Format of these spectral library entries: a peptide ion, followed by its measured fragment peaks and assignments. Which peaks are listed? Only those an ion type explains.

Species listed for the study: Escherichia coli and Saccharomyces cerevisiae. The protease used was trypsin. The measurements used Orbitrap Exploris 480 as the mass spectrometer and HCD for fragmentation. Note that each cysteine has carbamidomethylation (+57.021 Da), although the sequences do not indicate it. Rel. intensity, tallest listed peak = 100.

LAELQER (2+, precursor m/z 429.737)
1. 157.133 [27] = a2
2. 158.093 [5] = y1-NH3
3. 175.119 [100] = y1
4. 185.129 [13] = b2
5. 364.681 [7] = y6-NH3^2
6. 373.195 [8] = y6^2
7. 432.219 [8] = y3
8. 545.304 [15] = y4
9. 656.336 [6] = y5-H2O
10. 674.347 [33] = y5
11. 728.363 [5] = y6-NH3
12. 745.381 [39] = y6
Confidence: very likely, 95%

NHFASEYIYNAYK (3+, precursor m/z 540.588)
1. 120.081 [4] = F immonium
2. 129.103 [7] = y1-H2O
3. 130.086 [5] = y1-NH3
4. 136.076 [100] = Y immonium
5. 147.113 [9] = y1
6. 186.087 [4] = internal NA
7. 235.082 [7] = b2-NH3
8. 252.108 [24] = b2
9. 278.114 [10] = internal YN
10. 310.176 [12] = y2
11. 349.149 [18] = internal YNA
12. 381.214 [9] = y3
13. 391.199 [6] = internal IYN
14. 399.176 [20] = b3
15. 453.189 [4] = b4-NH3
16. 470.213 [10] = b4
17. 478.232 [4] = y4-NH3
18. 495.259 [16] = y4
19. 557.249 [6] = b5
20. 658.318 [50] = y5
21. 668.274 [17] = b6-H2O
22. 686.285 [27] = b6
23. 771.410 [18] = y6
24. 821.354 [5] = a7
25. 831.350 [5] = b7-H2O
26. 849.350 [9] = b7
27. 934.455 [4] = y7
Confidence: near certain, 99%

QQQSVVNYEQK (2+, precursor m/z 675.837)
1. 129.102 [30] = y1-H2O
2. 130.086 [15] = y1-NH3
3. 136.076 [30] = Y immonium
4. 147.113 [25] = y1
5. 239.113 [43] = b2-H2O
6. 240.098 [64] = b2-NH3
7. 257.124 [36] = b2
8. 257.160 [27] = y2-H2O
9. 258.144 [31] = y2-NH3
10. 275.172 [38] = y2
11. 278.114 [12] = internal NY
12. 367.172 [16] = b3-H2O
13. 368.156 [37] = b3-NH3
14. 377.184 [8] = internal VNY
15. 385.183 [9] = b3
16. 386.204 [24] = y3-H2O
17. 404.215 [15] = y3
18. 407.158 [8] = internal NYE
19. 455.189 [18] = b4-NH3
20. 538.772 [11] = y9-H2O^2
21. 553.272 [17] = b5-H2O
22. 567.274 [27] = y4
23. 652.337 [16] = b6-H2O
24. 664.297 [15] = y5-NH3
25. 666.831 [59] = precursor-H2O^2
26. 681.320 [74] = y5
27. 766.377 [26] = b7-H2O
28. 780.386 [100] = y6
29. 879.456 [30] = y7
30. 929.444 [14] = b8-H2O
31. 966.486 [60] = y8
32. 1058.499 [21] = b9-H2O
33. 1059.476 [12] = b9-NH3
34. 1077.526 [29] = y9-NH3
35. 1094.547 [24] = y9
36. 1186.558 [8] = b10-H2O
Confidence: near certain, 99%

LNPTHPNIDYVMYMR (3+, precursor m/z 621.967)
1. 136.076 [32] = Y immonium
2. 175.119 [13] = y1
3. 200.140 [15] = a2
4. 211.107 [29] = b2-NH3
5. 212.103 [13] = internal NP
6. 228.134 [33] = b2
7. 235.118 [6] = y3^2
8. 239.113 [7] = internal TH
9. 289.133 [5] = y2-NH3
10. 306.159 [5] = y2
11. 318.157 [21] = internal PTH-H2O
12. 325.185 [4] = b3
13. 336.167 [14] = internal PTH
14. 440.214 [5] = internal PNID
15. 450.207 [3] = internal NPTH
16. 469.223 [18] = y3
17. 546.265 [4] = b5-NH3
18. 547.261 [5] = internal PTHPN
19. 563.292 [4] = b5
20. 600.263 [46] = y4
21. 651.309 [10] = y10^2
22. 699.331 [20] = y5
23. 710.826 [15] = y11-H2O^2
24. 719.838 [14] = y11^2
25. 757.363 [5] = b7-NH3
26. 818.884 [18] = y13^2
27. 819.383 [21] = y13^2 13C
28. 862.394 [26] = y6
29. 875.912 [6] = y14^2
30. 977.425 [20] = y7
31. 985.475 [7] = b9-NH3
32. 1002.493 [4] = b9
33. 1090.502 [7] = y8
34. 1204.549 [11] = y9
35. 1284.587 [5] = y10-NH3
36. 1301.602 [100] = y10
Confidence: near certain, 99%